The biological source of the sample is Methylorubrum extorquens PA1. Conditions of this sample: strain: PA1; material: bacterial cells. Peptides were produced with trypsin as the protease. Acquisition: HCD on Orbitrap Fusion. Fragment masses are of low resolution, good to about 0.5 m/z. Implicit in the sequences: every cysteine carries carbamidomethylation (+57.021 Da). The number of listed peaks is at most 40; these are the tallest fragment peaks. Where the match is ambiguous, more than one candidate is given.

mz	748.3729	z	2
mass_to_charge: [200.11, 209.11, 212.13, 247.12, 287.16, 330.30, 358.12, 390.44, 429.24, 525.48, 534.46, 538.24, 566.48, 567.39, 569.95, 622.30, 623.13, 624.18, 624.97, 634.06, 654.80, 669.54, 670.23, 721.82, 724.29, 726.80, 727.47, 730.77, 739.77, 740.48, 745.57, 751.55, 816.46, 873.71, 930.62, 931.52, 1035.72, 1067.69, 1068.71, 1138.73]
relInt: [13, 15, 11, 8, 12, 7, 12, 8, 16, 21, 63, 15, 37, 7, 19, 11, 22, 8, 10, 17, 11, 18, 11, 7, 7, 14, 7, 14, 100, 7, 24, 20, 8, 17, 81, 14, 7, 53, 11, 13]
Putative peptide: ASAQAHGGAGLNATNR (99%)
Intensity explained: 77%
Bond coverage: 10 of 15
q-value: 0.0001
Protein: Putative histidyl-tRNA synthetase (HisS) (TK0001_4510, A0A2N9AUV1)
Precursor neutral mass: 1494.731 Da
Order not shown by the fragments: A1-S2, G10-N12, T14-R16
Peak annotations: parent-H2O^2 at 739.77; y10 at 930.62; y11^2 at 534.46; y11 at 1067.69; b6 at 566.48; y7 at 745.57; y11-H2O^2 at 525.48; b9 at 751.55; y12^2 at 569.95; y14^2 at 669.54; y9 at 873.71; y13^2 at 634.06; b5 at 429.24; y10 iso1 at 931.52; y12 at 1138.73; b4 at 358.12; y11 iso1 at 1068.71; b3-H2O at 212.13; y13-H2O^2 at 624.97; y3 at 390.44; y8 at 816.46; b12 at 1035.72; y7-H2O at 727.47; b6 iso1 at 567.39; a4 at 330.30